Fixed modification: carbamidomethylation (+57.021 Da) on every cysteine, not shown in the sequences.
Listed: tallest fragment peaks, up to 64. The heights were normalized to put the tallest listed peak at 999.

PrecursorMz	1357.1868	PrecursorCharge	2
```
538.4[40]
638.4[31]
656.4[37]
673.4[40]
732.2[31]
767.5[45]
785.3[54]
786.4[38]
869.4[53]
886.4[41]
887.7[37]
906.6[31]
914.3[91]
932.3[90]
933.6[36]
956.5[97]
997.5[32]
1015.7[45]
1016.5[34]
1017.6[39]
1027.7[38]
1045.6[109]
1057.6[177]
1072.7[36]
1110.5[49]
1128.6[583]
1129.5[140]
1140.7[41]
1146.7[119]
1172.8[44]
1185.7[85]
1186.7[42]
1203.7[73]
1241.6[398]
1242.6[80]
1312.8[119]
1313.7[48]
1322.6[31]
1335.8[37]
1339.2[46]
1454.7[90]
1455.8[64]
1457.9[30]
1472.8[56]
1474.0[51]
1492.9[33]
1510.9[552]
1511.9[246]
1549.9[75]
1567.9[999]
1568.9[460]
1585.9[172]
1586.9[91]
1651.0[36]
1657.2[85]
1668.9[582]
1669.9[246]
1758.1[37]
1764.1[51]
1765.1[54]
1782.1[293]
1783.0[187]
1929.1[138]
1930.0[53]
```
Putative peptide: AGIEGLDEFLTGPTAIATSSEDAVAAAK[Label:13C(6)15N(2)]
Confidence in the match: probable
Modifications: a heavy SILAC label on K28 | Formula: C111[13C]6H189N27[15N]2O44 | Theoretical neutral mass: 2712.3585 Da | Precursor mass error: +0.2 ppm | Intensity explained: 90% | Bonds covered: 13 of 27 | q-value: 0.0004 | Organism: Staphylococcus aureus
Explained peaks:
y6	538.4
y9	869.4
y10	956.5
y11	1057.6
y12	1128.6
y13	1241.6
y14	1312.8
y16	1510.9
y17	1567.9
y18	1668.9
y19	1782.1
y20	1929.1
b7	656.4
b8	785.3
b9	932.3
b10	1045.6
b11	1146.7
b12	1203.7
b15	1472.8
b16	1585.9
b18	1758.1
y12-H2O	1110.5
y16-H2O	1492.9
y17-H2O	1549.9
y18-H2O	1651.0
y19-H2O	1764.1
b7-H2O	638.4
b8-H2O	767.5
b9-H2O	914.3
b10-H2O	1027.7
b12-H2O	1185.7
b15-H2O	1454.7
a10	1017.6
y12 M+1	1129.5
b12-H2O M+1	1186.7
y13 M+1	1242.6
y14 M+1	1313.7
b15-H2O M+1	1455.8
b15 M+1	1474.0
y16 M+1	1511.9
y17 M+1	1568.9
b16 M+1	1586.9
y18 M+1	1669.9
y19 M+1	1783.0
y20 M+1	1930.0

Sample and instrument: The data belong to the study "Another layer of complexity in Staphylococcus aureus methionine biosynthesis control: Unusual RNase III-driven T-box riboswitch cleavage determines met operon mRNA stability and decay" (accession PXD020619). In terms of species, the sample is from Staphylococcus aureus subsp. aureus str. Newman. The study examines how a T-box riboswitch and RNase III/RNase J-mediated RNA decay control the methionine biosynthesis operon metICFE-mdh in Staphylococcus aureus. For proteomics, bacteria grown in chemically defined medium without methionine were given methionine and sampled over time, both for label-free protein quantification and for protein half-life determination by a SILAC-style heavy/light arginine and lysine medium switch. The sample: strain: Newman; material: cells; medium: chemically defined medium without methionine; treatment: methionine addition after methionine deprivation; dose: 10 mM methionine. The peptides result from digestion with trypsin. Fragment tolerance: 0.5 m/z.